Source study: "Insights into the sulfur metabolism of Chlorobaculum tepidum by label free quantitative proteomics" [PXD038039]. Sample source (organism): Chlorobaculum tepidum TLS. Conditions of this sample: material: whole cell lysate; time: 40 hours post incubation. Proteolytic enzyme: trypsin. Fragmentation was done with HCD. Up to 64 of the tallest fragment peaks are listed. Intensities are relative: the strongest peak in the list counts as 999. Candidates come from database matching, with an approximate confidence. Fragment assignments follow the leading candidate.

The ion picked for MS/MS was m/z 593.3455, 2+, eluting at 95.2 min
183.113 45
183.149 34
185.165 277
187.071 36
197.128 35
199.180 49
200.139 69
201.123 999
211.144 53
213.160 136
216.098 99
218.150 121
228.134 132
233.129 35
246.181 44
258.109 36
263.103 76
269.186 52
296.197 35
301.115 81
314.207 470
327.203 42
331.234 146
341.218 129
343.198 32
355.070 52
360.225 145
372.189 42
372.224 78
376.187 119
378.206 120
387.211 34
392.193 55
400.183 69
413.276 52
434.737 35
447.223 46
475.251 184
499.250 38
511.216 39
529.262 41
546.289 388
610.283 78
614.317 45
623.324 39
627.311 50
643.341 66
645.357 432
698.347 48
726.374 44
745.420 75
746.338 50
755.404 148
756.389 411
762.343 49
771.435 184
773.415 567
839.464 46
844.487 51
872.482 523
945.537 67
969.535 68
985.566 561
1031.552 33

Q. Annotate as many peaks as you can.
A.
183.113	b2-H2O
185.165	internal-VL-CO
187.071	internal-AD
200.139	internal-VQ-CO
201.123	b2
213.160	internal-VL
228.134	internal-VQ
246.181	y2
296.197	b3-H2O
301.115	internal-ADN
314.207	b3
327.203	internal-VQV
341.218	internal-LVQ
343.198	y3-NH3
360.225	y3
378.206	y7-H2O^2
387.211	y7^2
400.183	internal-VADN
413.276	b4
475.251	y4
529.262	y5-NH3
546.289	y5
645.357	y6
755.404	y7-H2O
756.389	y7-NH3
773.415	y7
872.482	y8
985.566	y9

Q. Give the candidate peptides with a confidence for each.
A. TVLVQVADNVK
Certainty: almost certain

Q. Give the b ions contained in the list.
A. b2, b3 and b4.

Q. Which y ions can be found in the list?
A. y2, y3, y4, y5, y6, y7, y8 and y9.

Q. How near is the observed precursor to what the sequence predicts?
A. Expected m/z 593.3455; deviation 0.0 ppm.

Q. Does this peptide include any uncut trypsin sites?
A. Zero missed sites.